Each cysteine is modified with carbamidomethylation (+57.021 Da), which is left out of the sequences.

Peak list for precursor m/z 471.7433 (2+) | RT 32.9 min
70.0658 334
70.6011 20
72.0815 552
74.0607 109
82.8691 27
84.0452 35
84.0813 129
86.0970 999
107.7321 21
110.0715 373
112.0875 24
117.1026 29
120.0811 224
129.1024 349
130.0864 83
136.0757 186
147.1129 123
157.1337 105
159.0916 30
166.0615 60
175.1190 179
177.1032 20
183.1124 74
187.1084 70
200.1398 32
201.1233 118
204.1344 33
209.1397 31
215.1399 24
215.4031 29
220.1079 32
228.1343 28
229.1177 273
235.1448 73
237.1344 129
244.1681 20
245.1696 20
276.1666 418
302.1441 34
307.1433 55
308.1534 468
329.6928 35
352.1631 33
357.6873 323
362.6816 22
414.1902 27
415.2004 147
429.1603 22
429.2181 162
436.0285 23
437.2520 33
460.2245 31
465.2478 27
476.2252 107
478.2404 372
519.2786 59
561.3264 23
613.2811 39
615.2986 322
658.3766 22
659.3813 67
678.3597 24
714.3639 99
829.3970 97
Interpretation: IDVHW(ox)TR
Assignment confidence: 0.90
Mods: oxidation on W5; Molecular formula: C42H63N13O12; Monoisotopic mass: 941.4719 Da; Intensity explained: 64%; Cleavages seen: 6 of 6; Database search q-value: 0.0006; Source protein: Zinc-alpha-2-glycoprotein (AZGP1, P25311); Location: 235-241; Observed mass: 941.472 Da
Peak identities: 72.0815: V immonium, 74.0607: T immonium, 86.0970: L/I immonium, 110.0715: H immonium, 112.0875: R-NH3 immonium, 159.0916: W immonium, 175.1190: y1, 201.1233: a2, 209.1397: internal VH-CO, 229.1177: b2, 237.1344: internal VH, 276.1666: y2, 308.1534: y4^2, 352.1631: internal DVH, 357.6873: y5^2, 415.2004: y6^2, 437.2520: a4, 465.2478: b4, 478.2404: y3, 615.2986: y4, 714.3639: y5, 829.3970: y6

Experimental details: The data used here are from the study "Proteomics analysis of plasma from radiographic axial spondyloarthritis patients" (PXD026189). This sample is of Homo sapiens origin. Digested with trypsin. Note that the instrument was Q Exactive HF.